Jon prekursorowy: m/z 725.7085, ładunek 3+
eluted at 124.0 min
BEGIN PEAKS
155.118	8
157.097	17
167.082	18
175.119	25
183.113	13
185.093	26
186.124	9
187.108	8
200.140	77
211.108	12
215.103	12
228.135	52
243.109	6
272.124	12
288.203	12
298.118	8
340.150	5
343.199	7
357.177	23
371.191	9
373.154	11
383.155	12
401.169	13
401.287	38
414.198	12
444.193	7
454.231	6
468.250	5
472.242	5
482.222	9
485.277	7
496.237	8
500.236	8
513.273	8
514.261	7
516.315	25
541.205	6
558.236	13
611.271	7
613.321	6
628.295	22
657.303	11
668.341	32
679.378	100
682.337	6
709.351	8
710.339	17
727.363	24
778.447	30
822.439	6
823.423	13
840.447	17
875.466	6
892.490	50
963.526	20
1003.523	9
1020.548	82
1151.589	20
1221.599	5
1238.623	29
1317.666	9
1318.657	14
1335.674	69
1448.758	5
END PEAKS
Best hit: NLEGVDVLPSMGANVYDILR - 0.99
Modified residues: none
Chemical formula: C95H155N25O31S
Calculated monoisotopic mass: 2174.1042 Da
Precursor mass error: -0.2 ppm
Intensity explained: 89%
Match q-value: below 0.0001
Organism: Paracoccus denitrificans
What each peak is: 175.119 [y_1] | 288.203 [y_2] | 401.287 [y_3] | 516.315 [y_4] | 679.378 [y_5] | 778.447 [y_6] | 892.490 [y_7] | 963.526 [y_8] | 1020.548 [y_9] | 1151.589 [y_10] | 1238.623 [y_11] | 1335.674 [y_12] | 668.341 [y_12^2+] | 1448.758 [y_13] | 228.135 [b_2] | 357.177 [b_3] | 414.198 [b_4] | 513.273 [b_5] | 628.295 [b_6] | 727.363 [b_7] | 840.447 [b_8] | 875.466 [y_7-17] | 1003.523 [y_9-17] | 1221.599 [y_11-17] | 1317.666 [y_12-18] | 1318.657 [y_12-17] | 211.108 [b_2-17] | 340.150 [b_3-17] | 496.237 [b_5-17] | 611.271 [b_6-17] | 709.351 [b_7-18] | 710.339 [b_7-17] | 822.439 [b_8-18] | 823.423 [b_8-17] | 200.140 [a_2] | 157.097 [int GV] | 167.082 [int PS-18] | 185.093 [int PS] | 187.108 [int VD-28] | 215.103 [int VD] | 243.109 [int GAN] | 272.124 [int GVD] | 371.191 [int GVDV] | 373.154 [int PSMG] | 401.169 [int EGVD] | 444.193 [int PSMGA] | 558.236 [int PSMGAN]

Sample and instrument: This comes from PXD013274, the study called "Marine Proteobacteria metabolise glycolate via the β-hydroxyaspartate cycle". Sample: Paracoccus denitrificans PD1222. Experimental condition: strain: PD1222; material: cells; time: mid-exponential phase; extract: SDS lysate, tryptic peptides (SP3). The peptides come from proteins digested with trypsin. Mass spectrometer used: Q Exactive.